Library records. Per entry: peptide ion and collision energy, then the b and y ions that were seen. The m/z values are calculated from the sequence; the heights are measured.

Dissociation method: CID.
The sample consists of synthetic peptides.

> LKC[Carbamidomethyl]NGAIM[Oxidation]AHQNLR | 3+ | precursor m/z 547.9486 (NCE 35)
175.1190 1 y1
242.1863 7 b2
288.2030 1 y2
334.1854 2 y5^2+
369.7039 2 y6^2+
379.2049 1 b7^2+
402.2169 8 b3
402.2459 8 y3
443.2216 2 y7^2+
488.2411 1 b9^2+
499.7636 3 y8^2+
516.2599 8 b4
530.3045 21 y4
535.2822 5 y9^2+
556.7706 1 b10^2+
563.7929 4 y10^2+
573.2814 1 b5
620.7999 18 b11^2+
620.8144 18 y11^2+
644.3185 2 b6
667.3634 4 y5
677.8214 1 b12^2+
700.8297 100 y12^2+
734.3634 2 b13^2+
738.4006 4 y6
757.4025 3 b7
885.4360 3 y7
904.4379 1 b8
975.4750 1 b9
998.5200 1 y8
1069.5571 1 y9
1112.5339 1 b10
1126.5786 1 y10

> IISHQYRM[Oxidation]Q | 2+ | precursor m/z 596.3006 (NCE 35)
226.1368 1 b4^2+
227.1754 3 b2
290.1661 1 b5^2+
294.1118 5 y2
314.2074 2 b3
371.1711 1 y5^2+
371.6978 1 b6^2+
439.7005 24 y6^2+
450.2129 16 y3
451.2664 39 b4
483.2165 100 y7^2+
523.2660 27 b8^2+
539.7585 14 y8^2+
579.3250 25 b5
613.2762 28 y4
741.3348 28 y5
742.3882 12 b6
878.3937 8 y6
898.4894 6 b7
965.4258 30 y7
1045.5248 3 b8

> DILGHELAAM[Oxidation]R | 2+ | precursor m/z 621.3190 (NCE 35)
175.1190 2 y1
229.1183 17 b2
289.1600 2 y5^2+
322.1544 3 y2
333.1663 2 b6^2+
342.2024 5 b3
353.6812 2 y6^2+
393.1915 20 y3
399.2238 6 b4
422.2107 55 y7^2+
425.2269 1 b8^2+
450.7214 46 y8^2+
464.2286 32 y4
507.2635 100 y9^2+
534.2631 5 b10^2+
536.2827 38 b5
563.8055 54 y10^2+
577.3126 58 y5
665.3253 33 b6
706.3552 51 y6
778.4094 19 b7
843.4141 24 y7
849.4465 24 b8
900.4356 43 y8
920.4836 7 b9
1013.5197 13 y9
1067.5190 7 b10
1126.6038 1 y10

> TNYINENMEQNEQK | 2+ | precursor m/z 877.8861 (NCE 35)
275.1714 3 y2
379.1612 29 b3
404.2140 5 y3
492.2453 14 b4
510.7244 1 y8^2+
518.2569 25 y4
575.2457 1 y9^2+
606.2882 6 b5
632.2672 4 y10^2+
646.3155 26 y5
688.8091 4 y11^2+
735.3308 15 b6
770.3408 31 y12^2+
775.3581 46 y6
849.3737 8 b7
906.3986 26 y7
980.4142 11 b8
1020.4415 62 y8
1109.4568 9 b9
1149.4841 31 y9
1237.5154 11 b10
1263.5270 100 y10
1351.5583 5 b11
1376.6111 28 y11
1480.6010 8 b12
1539.6744 8 y12
1608.6594 7 b13
1653.7173 1 y13

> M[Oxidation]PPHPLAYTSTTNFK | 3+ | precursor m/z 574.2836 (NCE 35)
204.6157 1 y3^2+
240.1072 1 b4^2+
245.0954 6 b2
255.1396 1 y4^2+
288.6336 1 b5^2+
294.1812 2 y2
305.6634 2 y5^2+
342.1482 1 b3
345.1756 29 b6^2+
349.1794 13 y6^2+
380.6942 44 b7^2+
399.7032 21 y7^2+
408.2242 8 y3
462.2258 52 b8^2+
479.2071 28 b4
481.2349 23 y8^2+
509.2718 32 y4
512.7497 60 b9^2+
516.7535 4 y9^2+
556.2657 77 b10^2+
606.7896 10 b11^2+
610.3195 46 y5
621.8219 32 y11^2+
657.3134 6 b12^2+
689.3439 10 b6
690.3513 2 y12^2+
697.3515 100 y6
714.3348 5 b13^2+
738.8777 27 y13^2+
760.3810 34 b7
787.4041 19 y14^2+
787.8690 16 b14^2+
798.3992 55 y7
923.4444 28 b8
961.4625 19 y8
1024.4921 9 b9
1032.4996 24 y9
1111.5240 1 b10
1145.5837 1 y10
1242.6365 2 y11

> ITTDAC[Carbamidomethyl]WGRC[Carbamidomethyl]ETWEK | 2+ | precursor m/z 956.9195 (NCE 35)
276.1554 3 y2
316.1867 1 b3
431.2137 1 b4
462.2347 11 y3
502.2508 2 b5
504.7320 1 y7^2+
531.2453 2 b9^2+
533.2427 1 y8^2+
563.2824 20 y4
611.2606 1 b10^2+
626.2824 3 y9^2+
662.2814 2 b6
675.7819 2 b11^2+
692.3250 3 y5
706.2977 6 y10^2+
726.3057 3 b12^2+
741.8163 100 y11^2+
799.3298 9 y12^2+
819.3454 3 b13^2+
848.3607 3 b7
849.8536 14 y13^2+
852.3557 10 y6
883.8667 10 b14^2+
900.3774 12 y14^2+
905.3822 4 b8
1008.4567 5 y7
1061.4833 12 b9
1065.4781 17 y8
1221.5139 4 b10
1251.5575 16 y9
1350.5565 30 b11
1411.5881 8 y10
1451.6042 20 b12
1482.6252 4 y11
1597.6522 1 y12
1637.6835 18 b13
1698.7000 3 y13
1766.7261 13 b14